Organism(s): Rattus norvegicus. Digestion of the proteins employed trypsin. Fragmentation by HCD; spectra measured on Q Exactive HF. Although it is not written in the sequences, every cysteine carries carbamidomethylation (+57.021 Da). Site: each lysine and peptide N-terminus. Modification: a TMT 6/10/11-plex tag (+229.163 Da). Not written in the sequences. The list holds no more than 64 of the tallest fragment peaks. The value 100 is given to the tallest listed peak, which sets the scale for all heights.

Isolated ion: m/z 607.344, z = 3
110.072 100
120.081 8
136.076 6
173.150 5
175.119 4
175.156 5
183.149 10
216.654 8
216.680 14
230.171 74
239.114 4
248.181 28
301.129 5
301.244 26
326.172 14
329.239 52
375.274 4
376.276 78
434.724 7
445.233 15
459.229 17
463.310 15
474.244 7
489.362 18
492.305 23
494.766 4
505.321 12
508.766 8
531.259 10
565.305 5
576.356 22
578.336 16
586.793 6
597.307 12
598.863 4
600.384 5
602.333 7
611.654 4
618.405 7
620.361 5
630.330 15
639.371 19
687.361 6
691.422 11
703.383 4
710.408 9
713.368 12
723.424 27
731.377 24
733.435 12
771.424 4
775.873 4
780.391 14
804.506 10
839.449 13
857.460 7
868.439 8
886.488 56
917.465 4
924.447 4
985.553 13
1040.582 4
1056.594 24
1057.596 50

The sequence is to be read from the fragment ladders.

The precursor has m/z 607.344 and charge 3+, which gives a neutral mass of 1819.010 Da.

Series: y; read from: C-terminus; start: water plus a proton (19.018):
y1 376.276: +357.258 = K(+229.16)
y2 463.310: +87.034 = S
y3 578.336: +115.026 = perhaps D
y4 691.422: +113.086 = L/I
y5 804.506: +113.084 = L/I
Going from the last y ion to the whole peptide (MH+): 1015.51 = an open gap

Beginning at a proton (1.007), read the b ions from the N-terminus:
b? 620.361: +619.354 = an open gap
b? 780.391: +160.030 = C(+57.02)
b? 917.465: +137.074 = H

Between the cleavages of b 917.465 and y 804.506, by the precursor mass: 99.05 = V

Partial sequence: {619.354}CHVLL{115.026}SK. L stands for leucine or isoleucine, which have the same mass.

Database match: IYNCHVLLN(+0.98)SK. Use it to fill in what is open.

619.354 Da is (+229.16)-IYN, whose residues add up to 619.353.
115.026 Da is N(+0.98), whose residues add up to 115.027.
The whole peptide comes to 1819.007 Da, against 1819.010 measured.

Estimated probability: 0.99
Explained peaks: 110.072: imm H, 376.276: y1+, 230.171: cleaved tag, 459.229: b5++, 578.336: y3+, 463.310: y2+, 780.391: b4+, 691.422: y4+, 804.506: y5+, 508.766: b6++, 136.076: imm Y, 565.305: b7++, 620.361: b3+, 917.465: b5+